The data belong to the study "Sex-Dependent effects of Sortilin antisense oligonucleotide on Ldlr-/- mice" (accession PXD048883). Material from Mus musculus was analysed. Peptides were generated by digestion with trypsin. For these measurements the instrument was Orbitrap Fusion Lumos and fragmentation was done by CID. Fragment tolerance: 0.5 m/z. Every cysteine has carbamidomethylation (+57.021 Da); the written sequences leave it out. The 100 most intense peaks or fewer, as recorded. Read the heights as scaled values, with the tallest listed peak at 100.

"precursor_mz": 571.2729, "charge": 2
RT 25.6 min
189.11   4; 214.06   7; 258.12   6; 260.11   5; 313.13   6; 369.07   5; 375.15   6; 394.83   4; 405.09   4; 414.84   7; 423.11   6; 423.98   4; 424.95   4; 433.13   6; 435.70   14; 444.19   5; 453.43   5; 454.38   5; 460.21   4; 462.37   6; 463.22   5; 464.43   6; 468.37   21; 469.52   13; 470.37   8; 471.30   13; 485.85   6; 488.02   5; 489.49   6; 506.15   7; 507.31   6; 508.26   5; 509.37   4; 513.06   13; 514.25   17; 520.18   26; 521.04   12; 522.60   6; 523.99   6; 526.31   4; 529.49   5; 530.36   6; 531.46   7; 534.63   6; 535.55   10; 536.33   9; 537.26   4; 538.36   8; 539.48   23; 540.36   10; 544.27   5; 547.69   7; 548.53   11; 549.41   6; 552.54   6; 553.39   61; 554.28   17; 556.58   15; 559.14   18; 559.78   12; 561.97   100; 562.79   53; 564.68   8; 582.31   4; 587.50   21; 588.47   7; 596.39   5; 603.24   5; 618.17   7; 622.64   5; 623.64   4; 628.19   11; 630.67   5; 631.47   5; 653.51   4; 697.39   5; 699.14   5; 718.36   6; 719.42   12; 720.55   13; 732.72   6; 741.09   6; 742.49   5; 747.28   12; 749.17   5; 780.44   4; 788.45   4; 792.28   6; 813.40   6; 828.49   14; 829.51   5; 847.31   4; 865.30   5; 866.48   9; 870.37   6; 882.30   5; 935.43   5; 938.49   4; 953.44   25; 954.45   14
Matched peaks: 260.11 = y2 +LK, 375.15 = y3 +D, 719.42 = y6 +TEN, 866.48 = y7 +F, 953.44 = y8 +S, 189.11 = b2 +ST, 423.11 = b4 +SF, 882.30 = b8, 471.30 = y4-H2O, 935.43 = y8-H2O, 258.12 = b3-H2O, 405.09 = b4-H2O, 506.15 = b5-H2O, 865.30 = b8-NH3, 561.97 = precursor-H2O 2+, 954.45 = y8 M+1
What it could be:
1. STSFTENDLK | 0.99
Mods: none
Backbone bonds with an ion: 5 of 9
Protein's organism: Mus musculus
Neutral mass: 1140.531 Da
Residues whose order the peaks leave open: S1-T2, T5-N7, L9-K10